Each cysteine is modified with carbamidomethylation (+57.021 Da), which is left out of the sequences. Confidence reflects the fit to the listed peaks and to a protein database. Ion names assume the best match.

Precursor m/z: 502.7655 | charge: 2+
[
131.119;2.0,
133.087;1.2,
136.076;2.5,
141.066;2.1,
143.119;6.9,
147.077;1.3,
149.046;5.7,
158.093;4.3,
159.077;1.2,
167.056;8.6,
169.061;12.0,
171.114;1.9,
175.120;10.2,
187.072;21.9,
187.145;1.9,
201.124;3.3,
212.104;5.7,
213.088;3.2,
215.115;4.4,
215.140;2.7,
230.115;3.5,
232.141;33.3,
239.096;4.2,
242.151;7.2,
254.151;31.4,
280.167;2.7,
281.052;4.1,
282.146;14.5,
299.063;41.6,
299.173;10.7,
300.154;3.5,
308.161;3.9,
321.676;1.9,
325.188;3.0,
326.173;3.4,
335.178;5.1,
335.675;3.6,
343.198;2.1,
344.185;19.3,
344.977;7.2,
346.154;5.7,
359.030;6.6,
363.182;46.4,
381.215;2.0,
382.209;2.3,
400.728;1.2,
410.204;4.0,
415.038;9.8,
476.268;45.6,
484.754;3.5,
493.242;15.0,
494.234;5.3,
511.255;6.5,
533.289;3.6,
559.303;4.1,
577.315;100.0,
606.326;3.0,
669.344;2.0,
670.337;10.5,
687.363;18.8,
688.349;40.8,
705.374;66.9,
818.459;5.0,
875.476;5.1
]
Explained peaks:
- 175.120: y1 +R
- 232.141: y2 +G
- 363.182: y3 +M
- 476.268: y4 +L
- 577.315: y5 +T
- 705.374: y6 +Q
- 818.459: y7 +I
- 875.476: y8 +G
- 187.072: b2 +EG
- 300.154: b3 +I
- 158.093: y1-NH3
- 215.115: y2-NH3
- 346.154: y3-NH3
- 559.303: y5-H2O
- 687.363: y6-H2O
- 688.349: y6-NH3
- 344.185: y6-H2O^2
- 400.728: y7-H2O^2
- 169.061: b2-H2O
- 282.146: b3-H2O
- 410.204: b4-H2O
- 511.255: b5-H2O
- 159.077: a2
- 143.119: internal GI-CO
- 171.114: internal GI
- 187.145: internal TL-CO
- 212.104: internal QT-H2O
- 215.140: internal TL
- 230.115: internal QT
- 242.151: internal IQ
- 299.173: internal GIQ
- 325.188: internal IQT-H2O
- 343.198: internal IQT
Best hit: EGIQTLMGR
Chance of being right: 0.99
Modified residues: none
Share of listed intensity explained: 72%
Backbone bonds with an ion: 8 of 8
Stretches of unproven order: none

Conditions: Species sampled: Homo sapiens. Dissociation method: HCD.